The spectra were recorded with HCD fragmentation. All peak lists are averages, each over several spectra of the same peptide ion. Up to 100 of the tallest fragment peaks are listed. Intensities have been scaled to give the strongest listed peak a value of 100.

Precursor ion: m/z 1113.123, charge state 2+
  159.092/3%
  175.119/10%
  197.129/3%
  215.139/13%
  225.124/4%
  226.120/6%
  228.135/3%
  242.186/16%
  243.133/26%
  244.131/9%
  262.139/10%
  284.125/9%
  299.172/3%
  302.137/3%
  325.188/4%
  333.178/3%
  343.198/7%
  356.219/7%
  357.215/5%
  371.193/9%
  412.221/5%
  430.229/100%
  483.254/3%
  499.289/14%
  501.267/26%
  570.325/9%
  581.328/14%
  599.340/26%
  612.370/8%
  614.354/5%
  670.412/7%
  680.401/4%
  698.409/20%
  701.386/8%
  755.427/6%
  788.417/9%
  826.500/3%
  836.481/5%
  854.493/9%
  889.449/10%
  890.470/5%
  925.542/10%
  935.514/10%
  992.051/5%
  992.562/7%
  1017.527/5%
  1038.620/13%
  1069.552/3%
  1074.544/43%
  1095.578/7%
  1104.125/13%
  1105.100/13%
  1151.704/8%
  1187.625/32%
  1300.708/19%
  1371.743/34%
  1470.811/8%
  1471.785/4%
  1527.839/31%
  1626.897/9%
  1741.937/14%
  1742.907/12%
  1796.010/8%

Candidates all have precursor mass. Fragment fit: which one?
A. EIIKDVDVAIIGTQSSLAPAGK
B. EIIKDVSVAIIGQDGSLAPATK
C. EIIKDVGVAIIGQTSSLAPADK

C
For the b and y ions, the match counts are 9 for A, 9 for B and 29 for C.

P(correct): 0.99
Matched peaks:
430.229 → y(4)
1074.544 → y(11)
1371.743 → y(14)
1187.625 → y(12)
1527.839 → y(16)
599.340 → b(5)
243.133 → b(2)
501.267 → y(5)
698.409 → b(6)
1300.708 → y(13)
242.186 → int(IK)
1741.937 → y(18)
581.328 → b(5)-H2O
215.139 → a(2)
1038.620 → b(10)
1104.125 → p-H2O(2+)
925.542 → b(9)
935.514 → y(19)(2+)
262.139 → y(2)
889.449 → y(9)
788.417 → y(8)
284.125 → int(PAD)
854.493 → b(8)
371.193 → int(DVGV)
1626.897 → y(17)
244.131 → y(2)-H2O
1151.704 → b(11)
1796.010 → b(18)
1470.811 → y(15)
701.386 → y(7)
356.219 → b(3)
992.562 → y(20)(2+)+i
670.412 → a(6)
343.198 → int(KDV)
755.427 → b(7)
1017.527 → y(10)
836.481 → b(8)-H2O
357.215 → int(IKD)
614.354 → y(6)
412.221 → y(4)-H2O
992.051 → y(20)(2+)
680.401 → b(6)-H2O
225.124 → b(2)-H2O
483.254 → y(5)-H2O
299.172 → int(IGQ)
826.500 → a(8)
228.135 → int(GVA)
333.178 → y(3)